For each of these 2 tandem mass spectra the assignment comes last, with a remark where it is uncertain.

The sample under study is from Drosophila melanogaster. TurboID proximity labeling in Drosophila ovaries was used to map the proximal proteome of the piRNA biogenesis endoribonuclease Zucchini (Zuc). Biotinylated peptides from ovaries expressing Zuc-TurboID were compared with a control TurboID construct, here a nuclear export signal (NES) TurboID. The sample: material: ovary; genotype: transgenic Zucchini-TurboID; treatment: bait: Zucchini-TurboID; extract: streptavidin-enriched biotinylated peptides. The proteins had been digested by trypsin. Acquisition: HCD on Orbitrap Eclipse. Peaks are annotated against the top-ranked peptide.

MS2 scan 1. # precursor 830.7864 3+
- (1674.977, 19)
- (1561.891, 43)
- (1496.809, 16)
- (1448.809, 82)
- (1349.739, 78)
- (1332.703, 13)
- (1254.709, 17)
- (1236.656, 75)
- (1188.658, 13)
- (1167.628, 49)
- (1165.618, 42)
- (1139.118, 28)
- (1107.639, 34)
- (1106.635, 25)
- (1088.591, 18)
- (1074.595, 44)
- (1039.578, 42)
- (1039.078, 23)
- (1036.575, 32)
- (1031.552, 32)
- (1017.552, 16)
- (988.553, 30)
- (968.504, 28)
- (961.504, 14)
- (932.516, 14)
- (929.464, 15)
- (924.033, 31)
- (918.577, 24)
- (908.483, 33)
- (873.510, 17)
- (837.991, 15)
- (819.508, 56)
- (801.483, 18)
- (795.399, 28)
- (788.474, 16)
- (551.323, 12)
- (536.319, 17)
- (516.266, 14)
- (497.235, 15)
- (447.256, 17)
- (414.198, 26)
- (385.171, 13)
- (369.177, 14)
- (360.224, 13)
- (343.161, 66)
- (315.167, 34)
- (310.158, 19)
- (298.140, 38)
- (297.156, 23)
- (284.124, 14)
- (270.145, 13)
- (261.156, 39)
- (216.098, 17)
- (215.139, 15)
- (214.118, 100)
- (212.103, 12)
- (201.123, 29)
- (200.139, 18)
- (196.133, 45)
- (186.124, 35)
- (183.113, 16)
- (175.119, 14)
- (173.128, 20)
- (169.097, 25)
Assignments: {"b2": 214.118, "y13": 1448.809, "y12": 1349.739, "y11": 1236.656, "b3": 343.161, "y22^2+": 1167.628, "y20^2+": 1074.595, "y14": 1561.891, "y19^2+ iso1": 1039.578, "y10": 1165.618, "y2": 261.156, "a2": 186.124, "a3": 315.167, "y8": 908.483, "y9": 1036.575, "y17^2+": 924.033, "y18^2+": 988.553, "y21^2+": 1139.118, "y7": 795.399, "b4": 414.198, "y19^2+": 1039.078, "y15": 1674.977, "y4": 447.256, "y16^2+": 873.510, "y15^2+": 837.991, "b9": 929.464, "b5-18": 497.235, "y12-17": 1332.703, "y3": 360.224}
Candidate sequences:
- [Carbamidomethyl]-VGEATETALIVLAEKLNSFSVNK | 0.70
Measured neutral mass: 2489.337 Da

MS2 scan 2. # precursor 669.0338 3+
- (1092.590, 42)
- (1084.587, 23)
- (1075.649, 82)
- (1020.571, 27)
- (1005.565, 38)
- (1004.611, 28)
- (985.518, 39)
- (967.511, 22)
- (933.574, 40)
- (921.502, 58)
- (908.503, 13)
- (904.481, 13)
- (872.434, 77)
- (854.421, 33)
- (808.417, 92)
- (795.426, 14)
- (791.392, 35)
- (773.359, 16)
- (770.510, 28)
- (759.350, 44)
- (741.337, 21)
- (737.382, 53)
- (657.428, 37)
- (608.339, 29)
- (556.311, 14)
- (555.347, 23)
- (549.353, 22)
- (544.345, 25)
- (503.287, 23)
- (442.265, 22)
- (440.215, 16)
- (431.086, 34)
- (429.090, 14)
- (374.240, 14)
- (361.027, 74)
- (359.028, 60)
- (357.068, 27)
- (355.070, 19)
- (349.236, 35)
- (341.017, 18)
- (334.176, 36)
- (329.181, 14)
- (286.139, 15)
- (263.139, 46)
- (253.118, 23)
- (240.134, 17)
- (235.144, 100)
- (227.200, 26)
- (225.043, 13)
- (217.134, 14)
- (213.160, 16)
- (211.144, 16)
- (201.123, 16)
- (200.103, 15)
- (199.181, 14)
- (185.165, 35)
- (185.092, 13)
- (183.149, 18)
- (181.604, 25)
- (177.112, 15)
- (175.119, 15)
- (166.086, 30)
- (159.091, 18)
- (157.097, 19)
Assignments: {"y7": 808.417, "b9": 872.434, "y8": 921.502, "y6": 737.382, "b8": 759.350, "b10": 985.518, "y7-17": 791.392, "b9-18": 854.421, "y1": 166.086, "y5": 608.339, "y9": 1020.571, "y2": 253.118, "b11": 1084.587, "int LAEK": 442.265, "b10-18": 967.511, "b8-18": 741.337, "b2": 157.097, "b5-18": 440.215, "b3": 286.139, "int AEK": 329.181, "y8-17": 904.481}
Candidate sequences:
- VGEATETALIVLAEKLNSF | 0.99
Elemental formula: C90H149N21O30; Precursor mass error: +0.8 ppm; Matched intensity: 37%; Organism: Drosophila melanogaster; Measured neutral mass: 2004.080 Da; Peptide ends: one end was not made by the enzyme